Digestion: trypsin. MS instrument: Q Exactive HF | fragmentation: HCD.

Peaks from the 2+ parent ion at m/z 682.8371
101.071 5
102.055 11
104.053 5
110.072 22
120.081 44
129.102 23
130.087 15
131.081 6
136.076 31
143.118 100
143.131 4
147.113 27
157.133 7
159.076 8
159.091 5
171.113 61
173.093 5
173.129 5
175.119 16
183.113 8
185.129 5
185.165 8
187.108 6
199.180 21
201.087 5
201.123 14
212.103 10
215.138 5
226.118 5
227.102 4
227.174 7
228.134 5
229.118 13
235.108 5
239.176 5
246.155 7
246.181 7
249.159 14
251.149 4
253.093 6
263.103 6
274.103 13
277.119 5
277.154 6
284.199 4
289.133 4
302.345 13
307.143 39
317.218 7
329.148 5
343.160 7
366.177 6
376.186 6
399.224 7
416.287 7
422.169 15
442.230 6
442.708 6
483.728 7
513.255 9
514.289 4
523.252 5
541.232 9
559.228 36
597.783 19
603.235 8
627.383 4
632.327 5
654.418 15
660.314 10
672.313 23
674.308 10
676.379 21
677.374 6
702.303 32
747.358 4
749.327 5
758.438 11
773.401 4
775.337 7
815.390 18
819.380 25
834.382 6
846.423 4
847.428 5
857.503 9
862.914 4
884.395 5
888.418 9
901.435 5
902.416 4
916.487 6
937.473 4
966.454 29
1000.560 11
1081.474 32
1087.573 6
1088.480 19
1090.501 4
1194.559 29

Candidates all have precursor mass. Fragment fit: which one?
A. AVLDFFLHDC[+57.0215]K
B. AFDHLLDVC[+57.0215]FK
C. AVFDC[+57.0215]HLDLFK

The answer is A.

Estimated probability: 0.99
Fragment matches:
ion	m/z
y1	147.113
y2	307.143
y3	422.169
y4	559.228
y5	672.313
y6	819.380
y7	966.454
y7^2	483.728
y8	1081.474
y9	1194.559
y9^2	597.783
b2	171.113
b3	284.199
b4	399.224
y1-H2O	129.102
y1-NH3	130.087
y2-H2O	289.133
a2	143.118
LD-CO internal	201.123
LD internal	229.118
DF-CO internal	235.108
LH internal	251.149
HD internal	253.093
DF internal	263.103
LHD internal	366.177
LDF internal	376.186
LDFF internal	523.252
immonium H	110.072
immonium F	120.081